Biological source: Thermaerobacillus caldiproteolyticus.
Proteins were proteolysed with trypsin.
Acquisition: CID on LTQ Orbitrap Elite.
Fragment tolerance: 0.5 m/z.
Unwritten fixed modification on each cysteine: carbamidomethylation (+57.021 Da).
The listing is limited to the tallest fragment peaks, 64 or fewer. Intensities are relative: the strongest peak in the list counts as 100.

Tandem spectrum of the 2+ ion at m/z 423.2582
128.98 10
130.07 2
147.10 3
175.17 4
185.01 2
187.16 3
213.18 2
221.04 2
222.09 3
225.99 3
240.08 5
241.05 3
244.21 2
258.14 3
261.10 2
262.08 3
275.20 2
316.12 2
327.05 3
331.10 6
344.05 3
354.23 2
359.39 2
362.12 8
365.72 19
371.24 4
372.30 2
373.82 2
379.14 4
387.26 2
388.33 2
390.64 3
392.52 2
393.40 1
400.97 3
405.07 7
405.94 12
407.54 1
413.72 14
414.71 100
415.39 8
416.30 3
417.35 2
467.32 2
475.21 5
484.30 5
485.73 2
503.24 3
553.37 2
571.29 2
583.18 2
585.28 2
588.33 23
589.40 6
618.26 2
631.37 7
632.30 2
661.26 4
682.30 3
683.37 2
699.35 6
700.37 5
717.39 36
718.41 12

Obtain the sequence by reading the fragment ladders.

The neutral mass calculated from the precursor m/z 423.2582 and charge 2+ is 844.502 Da.

The y series is read from the C-terminus and starts from water plus a proton (19.018):
y1 147.10: +128.08 = K/Q
y2 261.10: +114.00 = N
y3 362.12: +101.02 = T
y4 475.21: +113.09 = L/I
y5 588.33: +113.12 = L/I
y6 717.39: +129.06 = E
From the end of the y ladder to the whole peptide (MH+): 128.12 = K/Q

b ladder as read from the N-terminus, with a proton (1.007) as the base:
b2 258.14: +257.13 = a gap that may be A + W, or C(+57.02) + P, or E + K/Q, or R + T (this step gives no order)
b3 371.24: +113.10 = L/I
b4 484.30: +113.06 = L/I
b5 585.28: +100.98 = T
Delta mass, final b ion to full peptide (MH+ minus water): 242.22 = a gap that may be E + L/I, or K/Q + N (this step gives no order)

Matched to KELITNK, 844.502 Da calc. Note that the steps do not separate L from I or K from Q.

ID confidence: high
Fragment ions:
* 128.98 = y1-H2O+
* 147.10 = y1+
* 240.08 = b2-H2O+
* 258.14 = b2+
* 261.10 = y2+
* 354.23 = b3-NH3+
* 362.12 = y3+
* 371.24 = b3+
* 414.71 = prec-H2O++
* 475.21 = y4+
* 484.30 = b4+
* 585.28 = b5+
* 588.33 = y5+
* 589.40 = y5+ 13C
* 682.30 = b6-NH3+
* 717.39 = y6+
* 718.41 = y6+ 13C